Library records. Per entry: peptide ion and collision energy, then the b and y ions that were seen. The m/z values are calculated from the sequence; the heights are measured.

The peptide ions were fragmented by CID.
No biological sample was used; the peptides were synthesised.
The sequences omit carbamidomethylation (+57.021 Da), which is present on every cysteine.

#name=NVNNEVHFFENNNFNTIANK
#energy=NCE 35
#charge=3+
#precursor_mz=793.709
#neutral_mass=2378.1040
Ion m/z	Relative	annotation
261.1557	7	y2
332.1928	21	y3
445.2769	8	y4
518.2645	2	y9²⁺
546.3246	10	y5
551.2593	3	b9²⁺
571.2471	4	b5
575.2860	5	y10²⁺
615.7805	7	b10²⁺
639.8073	4	y11²⁺
660.3675	25	y6
670.3155	2	b6
672.8020	9	b11²⁺
713.3415	4	y12²⁺
729.8235	15	b12²⁺
807.3744	27	b7
855.4052	7	y14²⁺
860.3792	26	b14²⁺
904.9394	8	y15²⁺
917.4006	8	b15²⁺
921.4789	16	y8
954.4428	5	b8
967.9244	13	b16²⁺
969.4607	6	y16²⁺
1024.4664	21	b17²⁺
1026.4822	10	y17²⁺
1035.5217	7	y9
1059.9850	7	b18²⁺
1083.5035	100	y18²⁺
1101.5112	8	b9
1117.0065	14	b19²⁺
1133.0378	3	y19²⁺
1149.5647	5	y10
1230.5538	9	b10
1278.6073	3	y11
1344.5967	3	b11
$$$$

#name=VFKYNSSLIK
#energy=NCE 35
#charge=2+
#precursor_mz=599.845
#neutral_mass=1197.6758
Ion m/z	Relative	annotation
247.1441	6	b2
260.1969	3	y2
373.2809	2	y3
375.2391	4	b3
460.3130	3	y4
476.7767	100	y8²⁺
538.3024	13	b4
547.3450	6	y5
550.3110	50	y9²⁺
652.3453	2	b5
661.3879	27	y6
739.3774	2	b6
824.4512	91	y7
826.4094	3	b7
939.4935	6	b8
952.5462	37	y8
1052.5775	12	b9
1099.6146	2	y9
$$$$

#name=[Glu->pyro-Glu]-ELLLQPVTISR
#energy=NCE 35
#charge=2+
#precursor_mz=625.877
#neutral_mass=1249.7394
Ion m/z	Relative	annotation
225.1234	2	b2
262.1510	5	y2
338.2074	49	b3
375.2350	9	y3
400.7349	2	y7²⁺
451.2915	35	b4
457.2769	5	y8²⁺
476.2827	10	y4
513.8190	5	y9²⁺
579.3501	55	b5
672.4039	100	y6
775.4713	6	b7
800.4625	23	y7
876.5189	7	b8
913.5466	1	y8
989.6030	2	b9
$$$$

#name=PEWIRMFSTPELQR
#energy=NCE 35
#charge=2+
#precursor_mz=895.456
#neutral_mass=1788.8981
Ion m/z	Relative	annotation
413.1819	4	b3
416.2616	13	y3
489.2562	1	y8²⁺
524.2577	2	b8²⁺
526.2660	3	b4
545.3042	2	y4
554.7764	4	y9²⁺
574.7815	2	b9²⁺
632.8270	2	y10²⁺
642.3569	14	y5
682.3671	12	b5
687.8292	2	b11²⁺
689.3690	4	y11²⁺
743.4046	8	y6
744.3712	5	b12²⁺
782.4086	100	y12²⁺
808.4005	6	b13²⁺
813.4076	6	b6
830.4366	14	y7
846.9299	8	y13²⁺
960.4760	7	b7
977.5051	15	y8
1047.5081	2	b8
1108.5455	24	y9
1148.5558	10	b9
1245.6085	1	b10
1374.6511	21	b11
1487.7351	5	b12
1615.7937	11	b13
$$$$

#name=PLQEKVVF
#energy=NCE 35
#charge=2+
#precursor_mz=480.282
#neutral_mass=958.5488
Ion m/z	Relative	annotation
166.0863	64	y1
211.1441	29	b2
246.6627	3	y4²⁺
265.1547	24	y2
298.6738	3	b5²⁺
311.1840	1	y5²⁺
339.2027	28	b3
348.2080	13	b6²⁺
364.2231	2	y3
375.2133	11	y6²⁺
397.7422	98	b7²⁺
431.7553	3	y7²⁺
468.2453	18	b4
492.3181	8	y4
596.3402	18	b5
621.3607	27	y5
695.4086	39	b6
749.4192	69	y6
794.4771	100	b7
862.5033	10	y7
$$$$

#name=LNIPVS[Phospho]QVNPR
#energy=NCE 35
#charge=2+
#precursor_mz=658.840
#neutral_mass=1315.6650
Ion m/z	Relative	annotation
228.1343	35	b2
272.1717	29	y2
341.2183	24	b3
386.2146	24	y3
440.2079	29	y7²⁺
485.2831	12	y4
488.7342	47	y8²⁺
537.3395	12	b5
545.2762	47	y9²⁺
602.2977	12	y10²⁺
613.3416	6	y5
780.3400	12	y6
879.4084	12	y7
931.4648	12	b8
976.4612	100	y8
1045.5078	18	b9
$$$$

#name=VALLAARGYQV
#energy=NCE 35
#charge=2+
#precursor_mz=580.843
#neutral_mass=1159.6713
Ion m/z	Relative	annotation
246.1448	7	y2
284.1969	6	b3
382.7061	2	y7²⁺
397.2809	5	b4
409.2082	2	y3
439.2481	3	y8²⁺
458.2742	9	b9²⁺
466.2296	13	y4
468.3181	9	b5
495.7902	8	y9²⁺
522.3035	100	b10²⁺
531.3087	11	y10²⁺
539.3552	5	b6
622.3307	4	y5
693.3679	9	y6
695.4563	11	b7
752.4777	4	b8
764.4050	14	y7
877.4890	5	y8
915.5411	29	b9
990.5731	3	y9
1043.5996	4	b10
$$$$

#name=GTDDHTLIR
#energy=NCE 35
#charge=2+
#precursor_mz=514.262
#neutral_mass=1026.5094
Ion m/z	Relative	annotation
159.0764	5	b2
175.1190	35	y1
274.1034	3	b3
288.2030	27	y2
320.2005	47	y5²⁺
377.7140	63	y6²⁺
389.1303	12	b4
401.2871	51	y3
427.2061	11	b8²⁺
435.2274	92	y7²⁺
485.7513	35	y8²⁺
502.3347	100	y4
526.1892	25	b5
627.2369	15	b6
639.3937	64	y5
740.3210	13	b7
754.4206	27	y6
853.4050	29	b8
869.4476	31	y7
$$$$

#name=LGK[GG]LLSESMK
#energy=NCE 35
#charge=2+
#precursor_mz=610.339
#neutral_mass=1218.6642
Ion m/z	Relative	annotation
278.1533	4	y2
363.7291	1	b6²⁺
365.1853	20	y3
404.2177	1	y7²⁺
413.2507	61	b3
471.7664	5	b8²⁺
494.2279	15	y4
525.2866	100	y8²⁺
526.3348	55	b4
537.2866	4	b9²⁺
553.7974	99	y9²⁺
581.2599	83	y5
639.4188	49	b5
694.3440	58	y6
726.4509	9	b6
807.4280	74	y7
855.4935	12	b7
942.5255	6	b8
1049.5659	3	y8
1073.5659	10	b9
1106.5874	5	y9
$$$$